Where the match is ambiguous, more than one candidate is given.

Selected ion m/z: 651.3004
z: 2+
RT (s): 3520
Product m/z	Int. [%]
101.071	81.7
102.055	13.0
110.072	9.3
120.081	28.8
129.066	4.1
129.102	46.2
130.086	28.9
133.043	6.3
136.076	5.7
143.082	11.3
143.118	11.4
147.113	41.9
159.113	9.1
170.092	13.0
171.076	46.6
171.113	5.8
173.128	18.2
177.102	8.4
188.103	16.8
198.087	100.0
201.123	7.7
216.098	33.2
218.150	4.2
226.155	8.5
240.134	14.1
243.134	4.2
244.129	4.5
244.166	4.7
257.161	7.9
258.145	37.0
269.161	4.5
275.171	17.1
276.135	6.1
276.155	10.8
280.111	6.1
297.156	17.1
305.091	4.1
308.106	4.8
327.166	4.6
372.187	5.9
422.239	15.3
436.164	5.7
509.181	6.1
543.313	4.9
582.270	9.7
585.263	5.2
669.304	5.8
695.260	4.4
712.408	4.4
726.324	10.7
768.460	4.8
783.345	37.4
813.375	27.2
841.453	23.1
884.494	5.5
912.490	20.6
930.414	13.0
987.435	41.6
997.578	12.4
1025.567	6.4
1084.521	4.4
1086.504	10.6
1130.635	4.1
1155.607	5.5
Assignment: [Carbamidomethyl]-ASVGFGGSC[Carbamidomethyl]FQK [85%]; or other [15%]
PTMs: carbamidomethylation on the N-terminus and carbamidomethylation on C9; Elemental formula: C56H84N16O18S; Intensity explained: 65%; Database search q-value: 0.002; From protein: UDP-glucose 6-dehydrogenase (Ugdh, O70475); Position in protein: 268-279; Taxon: Mus musculus; Observed mass: 1300.586 Da
Ions assigned:
| m/z | ion |
|---|---|
| 101.071 | a1 |
| 120.081 | immonium F |
| 129.066 | b1 |
| 129.102 | y1-H2O |
| 130.086 | y1-NH3 |
| 133.043 | immonium C(cam) |
| 147.113 | y1 |
| 188.103 | a2 |
| 198.087 | b2-H2O |
| 216.098 | b2 |
| 244.129 | int SVG |
| 257.161 | y2-H2O |
| 258.145 | y2-NH3 |
| 275.171 | y2 |
| 276.135 | int FQ |
| 280.111 | int C[Carbamidomethyl]F-CO |
| 297.156 | b3-H2O |
| 305.091 | int GSC[Carbamidomethyl] |
| 308.106 | int C[Carbamidomethyl]F |
| 372.187 | b4 |
| 422.239 | y3 |
| 436.164 | int C[Carbamidomethyl]FQ |
| 582.270 | y4 |
| 669.304 | y5 |
| 726.324 | y6 |
| 783.345 | y7 |
| 930.414 | y8 |
| 987.435 | y9 |
| 1086.504 | y10 |

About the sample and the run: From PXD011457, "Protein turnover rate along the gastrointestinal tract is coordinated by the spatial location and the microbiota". organism=Mus musculus. Conditions of this sample: fraction: SAX fraction pH 11. Peptides were produced with trypsin as the protease. The peptide ions were fragmented by HCD.